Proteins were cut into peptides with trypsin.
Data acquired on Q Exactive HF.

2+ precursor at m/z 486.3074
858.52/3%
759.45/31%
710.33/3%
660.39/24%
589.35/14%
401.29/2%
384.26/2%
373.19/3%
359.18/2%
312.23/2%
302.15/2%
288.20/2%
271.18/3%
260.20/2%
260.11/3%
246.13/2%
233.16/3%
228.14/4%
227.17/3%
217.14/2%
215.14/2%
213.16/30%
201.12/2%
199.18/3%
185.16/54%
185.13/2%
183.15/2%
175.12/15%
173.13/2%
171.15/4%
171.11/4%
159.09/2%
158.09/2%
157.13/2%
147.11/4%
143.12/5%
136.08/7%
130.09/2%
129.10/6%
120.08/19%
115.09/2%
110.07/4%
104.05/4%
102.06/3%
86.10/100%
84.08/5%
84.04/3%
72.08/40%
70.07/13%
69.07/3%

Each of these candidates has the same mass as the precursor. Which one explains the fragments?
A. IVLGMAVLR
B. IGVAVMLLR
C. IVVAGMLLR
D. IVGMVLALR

C
In terms of matched b and y ions, the counts are 6 for A, 5 for B, 9 for C and 5 for D.

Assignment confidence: confident
Peak labels: 72.08 Imm-V, 86.10 Imm-L/I, 104.05 Imm-M, 143.12 internal VA-CO, 158.09 y1-NH3, 171.11 internal VA, 175.12 y1, 185.16 a2, 199.18 internal LL-CO, 213.16 b2, 227.17 internal LL, 228.14 internal VAG, 260.11 internal AGM, 271.18 y2-NH3, 288.20 y2, 302.15 internal GML, 312.23 b3, 359.18 internal VAGM, 373.19 internal AGML, 384.26 y3-NH3, 401.29 y3, 589.35 y5, 660.39 y6, 759.45 y7, 858.52 y8